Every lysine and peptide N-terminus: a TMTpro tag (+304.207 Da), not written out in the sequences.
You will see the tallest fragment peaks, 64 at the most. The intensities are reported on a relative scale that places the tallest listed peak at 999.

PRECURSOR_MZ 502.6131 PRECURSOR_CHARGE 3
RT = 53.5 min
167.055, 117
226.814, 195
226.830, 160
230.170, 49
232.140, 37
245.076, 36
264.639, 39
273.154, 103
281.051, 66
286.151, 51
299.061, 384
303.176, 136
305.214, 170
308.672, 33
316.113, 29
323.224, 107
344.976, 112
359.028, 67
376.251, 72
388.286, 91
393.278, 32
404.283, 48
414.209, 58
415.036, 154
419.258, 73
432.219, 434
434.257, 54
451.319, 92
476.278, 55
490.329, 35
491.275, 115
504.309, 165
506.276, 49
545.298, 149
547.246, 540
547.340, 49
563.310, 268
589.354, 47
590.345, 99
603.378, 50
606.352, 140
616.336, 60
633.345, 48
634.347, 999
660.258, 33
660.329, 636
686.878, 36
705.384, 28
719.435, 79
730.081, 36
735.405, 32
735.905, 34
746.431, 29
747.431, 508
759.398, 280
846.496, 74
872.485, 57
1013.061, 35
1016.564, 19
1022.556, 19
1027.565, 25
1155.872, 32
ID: NGSALVIDEAGR (very high)
Theoretical neutral mass: 1504.8170 Da | Error: +0.3 ppm | Cleavages seen: 10 of 11 | Organism: Bdellovibrio bacteriovorus | Precursor neutral mass: 1504.817 Da | Stretches of unproven order: G11-R12
Identified fragments:
y2: 232.140
internal-DE: 245.076
y3-NH3: 286.151
y3: 303.176
whole tag: 305.214
internal-DEA: 316.113
y4-H2O: 414.209
b1: 419.258
y4: 432.219
b2: 476.278
b3-H2O: 545.298
y5: 547.246
b3: 563.310
a4: 606.352
b4-H2O: 616.336
b4: 634.347
y6: 660.329
a5: 719.435
b5: 747.431
y7: 759.398
b6: 846.496
y8: 872.485

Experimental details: Species: Bdellovibrio bacteriovorus HD100. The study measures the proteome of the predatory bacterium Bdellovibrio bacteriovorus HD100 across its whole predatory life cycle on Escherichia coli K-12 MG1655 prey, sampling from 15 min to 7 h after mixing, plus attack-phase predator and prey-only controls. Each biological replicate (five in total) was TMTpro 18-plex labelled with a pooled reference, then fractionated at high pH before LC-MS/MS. Recorded for this sample: strain: HD100 and K-12 MG1655; material: cell pellet; genotype: wild type; medium: Ca/HEPES buffer. Protease used: trypsin. The experiment used Orbitrap Fusion Lumos as its mass spectrometer.